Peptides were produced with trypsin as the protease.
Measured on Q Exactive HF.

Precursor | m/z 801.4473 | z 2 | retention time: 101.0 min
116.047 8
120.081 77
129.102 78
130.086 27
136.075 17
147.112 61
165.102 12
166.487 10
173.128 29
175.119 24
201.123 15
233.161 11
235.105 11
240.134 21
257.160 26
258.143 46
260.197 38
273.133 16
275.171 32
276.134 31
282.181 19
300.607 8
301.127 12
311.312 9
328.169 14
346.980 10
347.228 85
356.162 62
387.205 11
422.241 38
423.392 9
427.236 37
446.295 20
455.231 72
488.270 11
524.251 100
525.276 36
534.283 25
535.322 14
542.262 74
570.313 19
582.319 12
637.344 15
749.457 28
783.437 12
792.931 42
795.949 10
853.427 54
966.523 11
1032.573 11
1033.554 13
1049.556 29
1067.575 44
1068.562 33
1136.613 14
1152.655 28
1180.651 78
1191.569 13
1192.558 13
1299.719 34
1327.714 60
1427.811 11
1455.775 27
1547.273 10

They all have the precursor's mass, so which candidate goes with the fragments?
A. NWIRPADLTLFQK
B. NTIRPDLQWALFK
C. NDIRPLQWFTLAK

Pick A, NWIRPADLTLFQK.

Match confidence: high
Identified fragments:
120.081	imm F
129.102	y1-H2O
130.086	y1-NH3
147.112	y1
257.160	y2-H2O
258.143	y2-NH3
273.133	a2
275.171	y2
276.134	FQ internal
301.127	b2
422.241	y3
525.276	b9-H2O^2+
534.283	b9^2+
535.322	y4
570.313	b4
582.319	b10-NH3^2+
749.457	y6
792.931	precursor-NH3^2+
853.427	b7
966.523	b8
1032.573	y9
1049.556	b9-H2O
1067.575	b9
1152.655	a10
1180.651	b10
1299.719	a11
1327.714	b11
1455.775	b12